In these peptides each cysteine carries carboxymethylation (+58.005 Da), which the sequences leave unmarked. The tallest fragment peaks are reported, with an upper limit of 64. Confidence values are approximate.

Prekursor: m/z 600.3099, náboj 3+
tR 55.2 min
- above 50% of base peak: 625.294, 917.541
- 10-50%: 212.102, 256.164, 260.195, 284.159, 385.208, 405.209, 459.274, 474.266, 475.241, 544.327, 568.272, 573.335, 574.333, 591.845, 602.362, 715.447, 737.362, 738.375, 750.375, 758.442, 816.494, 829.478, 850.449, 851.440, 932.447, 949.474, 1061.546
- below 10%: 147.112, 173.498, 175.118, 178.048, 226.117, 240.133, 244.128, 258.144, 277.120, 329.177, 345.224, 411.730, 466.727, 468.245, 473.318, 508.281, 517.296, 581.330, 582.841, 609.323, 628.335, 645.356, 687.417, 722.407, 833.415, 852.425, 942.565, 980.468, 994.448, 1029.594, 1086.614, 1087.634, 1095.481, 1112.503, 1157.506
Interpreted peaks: 625.294 [y6], 850.449 [b7], 949.474 [y9], 1061.546 [b9], 738.375 [y7], 475.241 [y9++], 932.447 [y9-NH3], 574.333 [b5], 405.209 [y4], 568.272 [y5], 852.425 [y8], 687.417 [b6], 1112.503 [y10], 147.112 [y1], 1095.481 [y10-NH3], 466.727 [y9-NH3++], 244.128 [y2-NH3], 833.415 [b7-NH3]
Leading candidate: FKGQILM[Dioxidation]PNIGYGSNK
Estimated probability: 90%
Theoretical neutral mass: 1797.9084 Da
Explained intensity: 34%
Bond coverage: 9 of 15
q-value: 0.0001
Neutral mass: 1797.908 Da

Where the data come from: Species sampled: Sus scrofa. Peptides were produced with trypsin as the protease. Tandem mass spectra were obtained on Orbitrap Fusion.